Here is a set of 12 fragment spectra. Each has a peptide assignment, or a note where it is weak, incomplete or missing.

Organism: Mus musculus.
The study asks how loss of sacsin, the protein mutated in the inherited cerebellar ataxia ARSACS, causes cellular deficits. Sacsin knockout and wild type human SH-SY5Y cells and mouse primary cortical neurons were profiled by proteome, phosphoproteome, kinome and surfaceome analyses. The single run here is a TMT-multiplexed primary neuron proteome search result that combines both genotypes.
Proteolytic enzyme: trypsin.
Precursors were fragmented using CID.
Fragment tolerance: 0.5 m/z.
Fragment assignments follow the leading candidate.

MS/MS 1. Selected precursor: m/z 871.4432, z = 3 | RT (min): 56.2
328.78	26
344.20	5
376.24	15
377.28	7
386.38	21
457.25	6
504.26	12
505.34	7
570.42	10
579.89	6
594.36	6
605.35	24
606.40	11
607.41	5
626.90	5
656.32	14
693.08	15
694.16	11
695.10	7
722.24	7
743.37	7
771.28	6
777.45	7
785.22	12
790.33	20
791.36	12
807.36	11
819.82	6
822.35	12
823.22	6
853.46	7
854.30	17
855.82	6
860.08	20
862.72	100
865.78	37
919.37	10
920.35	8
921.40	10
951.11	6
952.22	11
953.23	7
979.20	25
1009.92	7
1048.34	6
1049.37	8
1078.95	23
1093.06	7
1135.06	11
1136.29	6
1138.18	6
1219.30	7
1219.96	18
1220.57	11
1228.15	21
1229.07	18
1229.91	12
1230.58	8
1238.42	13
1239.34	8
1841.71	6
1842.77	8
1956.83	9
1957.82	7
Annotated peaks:
865.78: precursor-H2O+++
328.78: y(5)++
979.20: b(16)++
1078.95: y(19)++
386.38: y(6)++
1219.96: b(20)++
656.32: y(5)
807.36: b(13)++
1135.06: y(20)++
921.40: b(15)++
1956.83: b(16)
743.37: b(12)++
1009.92: y(18)++
1093.06: b(18)++
1957.82: b(16) M+1
722.24: b(4)
771.28: y(6)
457.25: b(2)
1841.71: b(15)
594.36: b(3)
344.20: b(1)
Match: [TMT6plex]-NLHQSNFSLSGAQIDDNNPRR
Reliability: 0.99

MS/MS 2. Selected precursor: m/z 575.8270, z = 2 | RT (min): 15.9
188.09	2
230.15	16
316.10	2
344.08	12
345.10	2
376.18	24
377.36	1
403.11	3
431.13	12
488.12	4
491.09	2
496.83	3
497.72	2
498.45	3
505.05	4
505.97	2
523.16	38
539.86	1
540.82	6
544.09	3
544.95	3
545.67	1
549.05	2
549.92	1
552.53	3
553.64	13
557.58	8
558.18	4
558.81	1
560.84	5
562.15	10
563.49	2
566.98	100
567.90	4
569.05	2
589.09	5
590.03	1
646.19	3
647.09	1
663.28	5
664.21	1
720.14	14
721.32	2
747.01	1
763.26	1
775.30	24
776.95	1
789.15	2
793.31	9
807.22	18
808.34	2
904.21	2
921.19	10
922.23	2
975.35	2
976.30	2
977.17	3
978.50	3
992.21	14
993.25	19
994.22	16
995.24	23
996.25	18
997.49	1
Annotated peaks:
566.98: precursor-H2O++
775.30: b(6)
376.18: y(1)
807.22: y(6)
720.14: y(5)
344.08: b(1)
431.13: b(2)
562.15: y(3)
589.09: b(4)
663.28: y(4)
505.05: y(2)
403.11: a(2)
316.10: a(1)
721.32: y(5) M+1
808.34: y(6) M+1
377.36: y(1) M+1
590.03: b(4) M+1
664.21: y(4) M+1
Match: [TMT6plex]-NSGTGEK[TMT6plex]
Reliability: 0.99

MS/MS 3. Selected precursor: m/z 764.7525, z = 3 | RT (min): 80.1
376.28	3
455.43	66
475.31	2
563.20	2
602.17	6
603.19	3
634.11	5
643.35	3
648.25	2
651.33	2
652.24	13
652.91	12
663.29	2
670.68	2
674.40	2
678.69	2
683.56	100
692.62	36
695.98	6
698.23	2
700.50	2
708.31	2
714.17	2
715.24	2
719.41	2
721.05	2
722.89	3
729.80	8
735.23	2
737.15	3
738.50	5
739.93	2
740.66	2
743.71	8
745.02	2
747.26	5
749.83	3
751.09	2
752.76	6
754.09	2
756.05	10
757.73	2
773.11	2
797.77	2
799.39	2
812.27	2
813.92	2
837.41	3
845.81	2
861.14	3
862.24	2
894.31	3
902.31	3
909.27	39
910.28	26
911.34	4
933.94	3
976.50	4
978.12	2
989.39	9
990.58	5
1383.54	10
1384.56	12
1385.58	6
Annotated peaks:
683.56: b(11)-H2O++
455.43: y(8)++
909.27: y(8)
692.62: b(11)++
910.28: y(8) M+1
652.24: y(12)++
1383.54: b(11)
989.39: b(7)
602.17: y(5)
695.98: y(13)++
990.58: b(7) M+1
894.31: b(15)++
902.31: b(6)
603.19: y(5) M+1
715.24: y(6)
698.23: y(6)-NH3
Match: [TMT6plex]-AYVPLESPPTVPPLPNESR
Reliability: 0.90

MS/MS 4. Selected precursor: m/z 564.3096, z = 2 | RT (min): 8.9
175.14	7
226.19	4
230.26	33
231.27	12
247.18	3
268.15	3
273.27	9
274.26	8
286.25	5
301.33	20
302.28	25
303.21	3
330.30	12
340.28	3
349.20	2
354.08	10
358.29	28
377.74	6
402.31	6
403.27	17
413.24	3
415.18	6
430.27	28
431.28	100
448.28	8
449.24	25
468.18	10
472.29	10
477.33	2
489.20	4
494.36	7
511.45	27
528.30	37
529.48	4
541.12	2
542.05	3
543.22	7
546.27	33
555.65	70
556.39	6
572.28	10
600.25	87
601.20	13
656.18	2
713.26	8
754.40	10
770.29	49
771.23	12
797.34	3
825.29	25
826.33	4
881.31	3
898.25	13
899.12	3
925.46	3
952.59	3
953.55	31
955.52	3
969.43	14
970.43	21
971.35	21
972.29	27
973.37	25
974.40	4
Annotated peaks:
431.28: y(4)
600.25: b(4)
555.65: precursor-H2O++
770.29: y(8)
528.30: y(5)
953.55: b(8)
358.29: b(1)
601.20: b(4) M+1
330.30: a(1)
771.23: y(8) M+1
754.40: b(6)
472.29: b(3)
175.14: y(1)
415.18: b(2)
286.25: y(2)-NH3
529.48: y(5) M+1
303.21: y(2)
413.24: y(4)-H2O
925.46: a(8)
Match: [TMT6plex]-QGGQPGAQR
Reliability: 0.99

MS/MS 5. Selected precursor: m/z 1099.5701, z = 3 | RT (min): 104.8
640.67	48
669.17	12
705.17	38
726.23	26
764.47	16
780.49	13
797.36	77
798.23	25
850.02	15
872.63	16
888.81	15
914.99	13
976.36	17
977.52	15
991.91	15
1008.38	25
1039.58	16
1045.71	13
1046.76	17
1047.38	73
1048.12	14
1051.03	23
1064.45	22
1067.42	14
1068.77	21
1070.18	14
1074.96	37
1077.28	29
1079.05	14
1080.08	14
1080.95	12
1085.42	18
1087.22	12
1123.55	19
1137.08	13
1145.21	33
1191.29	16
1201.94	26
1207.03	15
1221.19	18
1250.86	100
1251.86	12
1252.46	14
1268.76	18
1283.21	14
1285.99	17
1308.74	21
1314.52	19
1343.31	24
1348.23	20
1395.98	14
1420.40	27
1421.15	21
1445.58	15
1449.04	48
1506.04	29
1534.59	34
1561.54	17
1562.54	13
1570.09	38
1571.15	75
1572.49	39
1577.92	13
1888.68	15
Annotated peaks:
1250.86: y(25)++
797.36: b(9)
1449.04: y(31)++
640.67: y(11)++
705.17: y(12)++
1145.21: y(22)++
1506.04: y(33)++
1420.40: y(30)++
726.23: b(8)
1201.94: y(24)++
798.23: b(9) M+1
1008.38: b(12)
1343.31: y(28)++
1308.74: b(28)++
1123.55: y(10)
1314.52: y(27)++ or b(16)-H2O
976.36: y(9)
1285.99: y(26)++
1445.58: b(17)
914.99: y(29)+++
780.49: y(7)
669.17: b(7)
Match: [TMT6plex]-GGGGPGGGAPGGPGLGLGSLGEERFPVVNTAYGR
Reliability: 0.99

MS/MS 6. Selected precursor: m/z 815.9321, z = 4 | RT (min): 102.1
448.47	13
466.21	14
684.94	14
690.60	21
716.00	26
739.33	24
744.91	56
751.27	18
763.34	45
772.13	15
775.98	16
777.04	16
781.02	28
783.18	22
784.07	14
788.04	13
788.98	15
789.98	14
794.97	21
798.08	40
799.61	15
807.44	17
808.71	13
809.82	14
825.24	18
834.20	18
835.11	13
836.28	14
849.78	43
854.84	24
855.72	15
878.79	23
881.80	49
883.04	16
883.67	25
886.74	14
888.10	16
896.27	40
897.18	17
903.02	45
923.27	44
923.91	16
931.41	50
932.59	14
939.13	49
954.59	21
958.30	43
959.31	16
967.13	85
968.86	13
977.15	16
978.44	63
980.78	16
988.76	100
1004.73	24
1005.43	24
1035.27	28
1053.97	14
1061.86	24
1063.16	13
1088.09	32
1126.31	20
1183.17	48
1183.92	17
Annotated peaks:
988.76: b(17)++
978.44: b(25)+++
939.13: b(16)++
1183.17: b(20)++
763.34: b(5)
903.02: y(16)++
896.27: y(8)
1088.09: y(20)++
1126.31: b(19)++
897.18: y(8) M+1
777.04: y(14)++
466.21: y(4)
Match: [TMT6plex]-GTEVFPLIGSILHDPAVFQNPGEFHPGR
Reliability: 0.99

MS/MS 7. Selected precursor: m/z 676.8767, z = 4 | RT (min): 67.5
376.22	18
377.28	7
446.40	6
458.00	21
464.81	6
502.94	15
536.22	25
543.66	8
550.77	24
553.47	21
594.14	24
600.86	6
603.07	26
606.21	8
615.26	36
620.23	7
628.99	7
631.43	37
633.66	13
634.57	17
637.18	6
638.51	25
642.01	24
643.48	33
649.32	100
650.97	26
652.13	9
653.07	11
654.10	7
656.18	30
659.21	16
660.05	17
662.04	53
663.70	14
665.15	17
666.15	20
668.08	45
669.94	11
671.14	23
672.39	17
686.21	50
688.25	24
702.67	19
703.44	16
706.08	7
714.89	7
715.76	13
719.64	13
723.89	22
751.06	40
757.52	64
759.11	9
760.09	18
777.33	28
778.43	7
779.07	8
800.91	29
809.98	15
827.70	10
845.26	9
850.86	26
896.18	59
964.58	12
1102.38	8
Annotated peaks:
649.32: y(3)
896.18: b(15)++
686.21: b(17)+++
751.06: y(11)++
631.43: y(3)-H2O
643.48: b(16)+++
800.91: b(13)-H2O++ or y(12)++
777.33: y(4)
650.97: y(9)++
603.07: b(9)++
850.86: y(13)++
638.51: b(10)++
536.22: y(2)
723.89: b(18)+++
376.22: y(1)
672.39: precursor-H2O++++
502.94: b(7)++
809.98: b(13)++
715.76: y(10)++
964.58: b(16)++
778.43: y(4) M+1
446.40: b(6)++
Match: [TMT6plex]-RLATYGITVAELTGDHQLC[Carbamidomethyl]K[TMT6plex]
Reliability: 0.99

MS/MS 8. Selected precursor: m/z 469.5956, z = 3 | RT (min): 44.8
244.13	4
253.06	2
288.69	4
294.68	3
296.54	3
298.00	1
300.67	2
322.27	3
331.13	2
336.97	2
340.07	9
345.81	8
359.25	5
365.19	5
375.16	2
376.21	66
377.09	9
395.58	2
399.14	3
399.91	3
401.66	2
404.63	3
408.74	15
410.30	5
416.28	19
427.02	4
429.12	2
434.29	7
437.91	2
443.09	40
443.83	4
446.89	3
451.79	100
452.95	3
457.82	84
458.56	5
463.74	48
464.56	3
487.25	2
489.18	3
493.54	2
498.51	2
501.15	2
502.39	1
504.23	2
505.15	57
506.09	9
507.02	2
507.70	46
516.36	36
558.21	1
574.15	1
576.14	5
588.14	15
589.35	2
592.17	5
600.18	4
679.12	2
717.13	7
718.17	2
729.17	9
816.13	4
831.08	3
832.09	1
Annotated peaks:
451.79: b(6)++
376.21: y(1)
505.15: y(2)
463.74: precursor-H2O+++
516.36: b(7)++
416.28: b(5)++
588.14: b(3)
377.09: y(1) M+1
506.09: y(2) M+1
345.81: y(4)++
717.13: b(4)
576.14: y(3)
489.18: b(2)
718.17: b(4) M+1
Match: [TMT6plex]-C[Carbamidomethyl]VVENAEK[TMT6plex]
Reliability: 0.99

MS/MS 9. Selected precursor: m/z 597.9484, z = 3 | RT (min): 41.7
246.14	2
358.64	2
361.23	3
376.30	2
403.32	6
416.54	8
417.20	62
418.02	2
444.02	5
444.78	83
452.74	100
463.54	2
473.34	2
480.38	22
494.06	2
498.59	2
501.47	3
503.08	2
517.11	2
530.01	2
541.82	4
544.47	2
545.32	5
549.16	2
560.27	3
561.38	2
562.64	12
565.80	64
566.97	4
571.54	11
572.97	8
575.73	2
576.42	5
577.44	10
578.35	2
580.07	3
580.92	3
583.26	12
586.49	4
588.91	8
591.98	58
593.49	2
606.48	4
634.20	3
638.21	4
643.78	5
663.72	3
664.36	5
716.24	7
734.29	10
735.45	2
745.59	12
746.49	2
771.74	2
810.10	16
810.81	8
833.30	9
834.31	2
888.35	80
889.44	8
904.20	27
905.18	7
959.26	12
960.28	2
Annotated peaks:
452.74: b(6)++
444.78: y(8)++
888.35: y(8)
417.20: b(5)++
591.98: precursor-H2O+++
480.38: y(9)++
959.26: y(9)
734.29: b(4)
833.30: b(5)
889.44: y(8) M+1
638.21: b(9)++
361.23: y(3)
834.31: b(5) M+1
735.45: b(4) M+1
960.28: y(9) M+1
Match: [TMT6plex]-C[Carbamidomethyl]ETNVAPNC[Carbamidomethyl]GVDAR
Reliability: 0.99

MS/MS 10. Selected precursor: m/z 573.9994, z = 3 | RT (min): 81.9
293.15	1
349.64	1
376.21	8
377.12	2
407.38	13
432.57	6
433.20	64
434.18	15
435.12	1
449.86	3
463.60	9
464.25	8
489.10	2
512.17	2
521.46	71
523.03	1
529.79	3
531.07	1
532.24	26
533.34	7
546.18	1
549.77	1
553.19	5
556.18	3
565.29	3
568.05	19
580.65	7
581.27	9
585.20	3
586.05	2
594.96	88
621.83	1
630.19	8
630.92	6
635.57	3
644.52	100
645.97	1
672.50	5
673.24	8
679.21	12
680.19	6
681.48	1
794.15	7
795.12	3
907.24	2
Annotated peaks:
644.52: b(9)++
594.96: b(8)++
521.46: b(7)++
433.20: y(2)
532.24: y(3)
434.18: y(2) M+1
407.38: b(5)++
679.21: y(4)
463.60: b(6)++
673.24: b(10)++
376.21: y(1)
533.34: y(3) M+1
680.19: y(4) M+1
585.20: b(3)
377.12: y(1) M+1
Match: [TMT6plex]-AFHLDLDFVGK[TMT6plex]
Reliability: 0.99

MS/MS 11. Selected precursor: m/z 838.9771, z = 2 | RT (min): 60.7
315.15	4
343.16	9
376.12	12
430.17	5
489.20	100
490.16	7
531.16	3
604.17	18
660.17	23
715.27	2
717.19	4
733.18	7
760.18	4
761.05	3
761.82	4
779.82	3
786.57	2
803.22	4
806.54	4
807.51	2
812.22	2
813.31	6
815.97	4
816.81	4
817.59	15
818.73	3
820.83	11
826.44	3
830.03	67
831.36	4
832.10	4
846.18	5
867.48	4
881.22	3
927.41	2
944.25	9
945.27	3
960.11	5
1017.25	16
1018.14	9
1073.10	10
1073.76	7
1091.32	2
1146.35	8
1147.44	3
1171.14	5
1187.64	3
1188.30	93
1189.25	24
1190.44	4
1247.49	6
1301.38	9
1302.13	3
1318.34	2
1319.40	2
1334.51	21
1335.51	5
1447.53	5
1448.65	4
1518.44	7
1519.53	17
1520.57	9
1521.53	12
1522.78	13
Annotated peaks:
489.20: y(2)
1188.30: b(9)
830.03: precursor-H2O++
1189.25: b(9) M+1
660.17: b(4)
1334.51: y(10)
604.17: y(3)
1017.25: y(7)
376.12: y(1)
1073.10: b(8)
944.25: b(7)
343.16: b(1)
1301.38: b(10)
1018.14: y(7) M+1
1146.35: y(8)
733.18: y(4)
490.16: y(2) M+1
813.31: b(6)-H2O
1247.49: y(9)
846.18: y(5)
430.17: b(2)
1335.51: y(10) M+1
717.19: b(5)
831.36: b(6)
315.15: a(1)
803.22: a(6)
945.27: b(7) M+1
1147.44: y(8) M+1
531.16: b(3)
927.41: b(7)-NH3
715.27: y(4)-H2O
Match: [TMT6plex]-LSTEGNLEDLK[TMT6plex]
Reliability: 0.99

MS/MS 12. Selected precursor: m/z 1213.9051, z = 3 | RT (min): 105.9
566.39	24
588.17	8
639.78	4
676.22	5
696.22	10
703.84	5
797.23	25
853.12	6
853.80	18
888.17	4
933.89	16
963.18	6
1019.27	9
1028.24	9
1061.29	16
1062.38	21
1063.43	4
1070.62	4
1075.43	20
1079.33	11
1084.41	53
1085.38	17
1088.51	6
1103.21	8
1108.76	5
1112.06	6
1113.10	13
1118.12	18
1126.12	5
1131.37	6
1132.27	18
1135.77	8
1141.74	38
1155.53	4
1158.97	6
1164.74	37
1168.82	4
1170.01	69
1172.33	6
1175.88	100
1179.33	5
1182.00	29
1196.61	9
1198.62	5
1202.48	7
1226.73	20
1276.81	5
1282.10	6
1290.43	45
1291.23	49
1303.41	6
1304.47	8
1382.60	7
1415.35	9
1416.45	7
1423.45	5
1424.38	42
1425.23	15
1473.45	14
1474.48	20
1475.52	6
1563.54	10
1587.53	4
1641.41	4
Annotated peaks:
1084.41: b(17)++
1290.43: b(21)++
1182.00: y(22)++
797.23: b(12)++
566.39: b(8)++
1075.43: b(17)-H2O++ or b(17)-NH3++
853.80: b(13)++
1061.29: y(10) or b(27)-H3PO4+++
933.89: b(14)++
696.22: y(7)
588.17: b(3)
1131.37: b(8)
703.84: b(11)++
888.17: y(17)++
639.78: b(9)++
Match: [TMT6plex]-RSDAEEVDFAGWLC[Carbamidomethyl]STIGLNQPST[Phospho]PTHAASI
Reliability: 0.35
Competing matches: [TMT6plex]-RSDAEEVDFAGWLC[Carbamidomethyl]STIGLNQPSTPTHAAS[Phospho]I 0.25; [TMT6plex]-RSDAEEVDFAGWLC[Carbamidomethyl]STIGLNQPS[Phospho]TPTHAASI 0.20